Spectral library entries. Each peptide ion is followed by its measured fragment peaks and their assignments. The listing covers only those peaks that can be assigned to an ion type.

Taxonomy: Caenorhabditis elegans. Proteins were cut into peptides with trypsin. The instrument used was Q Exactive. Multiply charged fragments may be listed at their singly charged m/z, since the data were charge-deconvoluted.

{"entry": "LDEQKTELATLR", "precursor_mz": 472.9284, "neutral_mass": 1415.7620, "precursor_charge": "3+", "ions": [[175.119, 375, "y1"], [201.123, 335, "a2"], [217.081, 32, "int. DE-CO"], [229.118, 223, "b2"], [245.077, 159, "int. DE"], [288.203, 62, "y2"], [358.163, 24, "b3"], [373.134, 50, "int. DEQ"], [389.254, 232, "y3"], [457.276, 28, "y8-H2O++"], [460.288, 551, "y4"], [521.306, 99, "y9-H2O++"], [573.372, 388, "y5"], [594.836, 52, "y10++"], [643.837, 141, "y11-NH3++"], [702.413, 322, "y6"], [785.448, 46, "y7-H2O"], [803.460, 999, "y7"], [931.555, 531, "y8"], [1042.589, 239, "y9-NH3"], [1170.647, 360, "y10-H2O"], [1303.686, 579, "y11"]]}
Assignment confidence: 99%

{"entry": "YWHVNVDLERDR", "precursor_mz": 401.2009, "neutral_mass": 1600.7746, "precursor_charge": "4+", "ions": [[159.091, 289, "imm. W"], [175.119, 290, "y1"], [201.123, 363, "int. DL-CO"], [229.118, 46, "int. DL"], [237.132, 47, "int. HV"], [324.146, 177, "int. WH"], [451.737, 146, "y7++"], [480.244, 78, "y11+++"], [688.374, 668, "y5"], [1016.508, 429, "y8"], [1115.583, 999, "y9"], [1252.643, 287, "y10"], [1421.691, 500, "y11-NH3"]]}
Assignment confidence: 99%